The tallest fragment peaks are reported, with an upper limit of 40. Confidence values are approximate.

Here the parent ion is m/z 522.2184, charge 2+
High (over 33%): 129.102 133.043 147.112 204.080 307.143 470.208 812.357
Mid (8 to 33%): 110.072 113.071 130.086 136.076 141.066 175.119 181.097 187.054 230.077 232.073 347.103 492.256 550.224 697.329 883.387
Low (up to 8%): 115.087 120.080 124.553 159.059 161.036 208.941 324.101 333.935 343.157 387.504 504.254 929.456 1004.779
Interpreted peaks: 129.10 = y1-H2O, 130.09 = y1-NH3, 133.04 = a1, 136.08 = imm Y, 147.11 = y1, 204.08 = a2, 230.08 = internal-DGG, 232.07 = b2, 307.14 = y2, 324.10 = internal-YC(+57.02), 343.16 = internal-DGGL, 347.10 = b3, 470.21 = y3, 697.33 = y6, 812.36 = y7, 883.39 = y8
Peptide: C(+57.02)ADGGLYC(+57.02)K 0.99
Modifications: carbamidomethylation on C1 and carbamidomethylation on C8; Chemical formula: C42H66N12O15S2; Monoisotopic mass: 1042.4212 Da; Precursor mass error: +1.0 ppm

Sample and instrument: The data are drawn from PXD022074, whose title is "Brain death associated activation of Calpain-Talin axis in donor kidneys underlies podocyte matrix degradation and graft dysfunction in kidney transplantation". Species sampled: Homo sapiens. Recorded for this sample: run type: fraction series; material: kidney cortex biopsy, pooled; fraction: gel slice 10. Digestion protease: trypsin. The mass spectrometer used for acquisition was Q Exactive HF.